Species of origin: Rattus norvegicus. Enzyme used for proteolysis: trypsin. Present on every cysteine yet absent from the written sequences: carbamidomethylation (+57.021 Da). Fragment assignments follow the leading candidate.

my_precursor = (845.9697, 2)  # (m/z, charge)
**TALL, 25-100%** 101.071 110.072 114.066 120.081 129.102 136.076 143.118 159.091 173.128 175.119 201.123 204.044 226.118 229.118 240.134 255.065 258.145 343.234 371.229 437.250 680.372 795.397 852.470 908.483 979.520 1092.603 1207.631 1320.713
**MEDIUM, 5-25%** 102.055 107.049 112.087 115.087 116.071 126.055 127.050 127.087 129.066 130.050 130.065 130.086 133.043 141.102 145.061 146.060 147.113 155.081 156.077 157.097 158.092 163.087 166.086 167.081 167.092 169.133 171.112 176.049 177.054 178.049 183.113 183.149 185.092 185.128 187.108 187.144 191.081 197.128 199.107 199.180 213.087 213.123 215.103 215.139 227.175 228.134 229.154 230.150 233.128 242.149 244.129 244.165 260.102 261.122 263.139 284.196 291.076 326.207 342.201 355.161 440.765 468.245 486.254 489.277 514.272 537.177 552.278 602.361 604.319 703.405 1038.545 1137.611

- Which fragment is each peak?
  * 175.12 = y1 +R
* 437.25 = y3 +YV
* 552.28 = y4 +D
* 680.37 = y5 +K
* 795.40 = y6 +D
* 908.48 = y7 +L
* 979.52 = y8 +A
* 1092.60 = y9 +L
* 1207.63 = y10 +D
* 604.32 = y10(2+)
* 1320.71 = y11 +L
* 201.12 = b2 +LS
* 258.15 = b3 +G
* 371.23 = b4 +L
* 158.09 = y1-NH3
* 183.11 = b2-H2O
* 240.13 = b3-H2O
* 173.13 = a2
* 230.15 = a3
* 343.23 = a4
* 284.20 = internal GLL
* 342.20 = internal LLD
* 112.09 = R-NH3 immonium
* 136.08 = Y immonium

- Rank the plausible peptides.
  1. LSGLLDLALDKDYVR | very high, 99%

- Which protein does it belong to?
  Pancreatic alpha-amylase (Amy2, P00689), residues 174 to 188; it is shared, with other genes numbering 3.

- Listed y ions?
  y1, y3, y4, y5, y6, y7, y8, y9, y10 and y11.

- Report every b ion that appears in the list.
  b2, b3 and b4.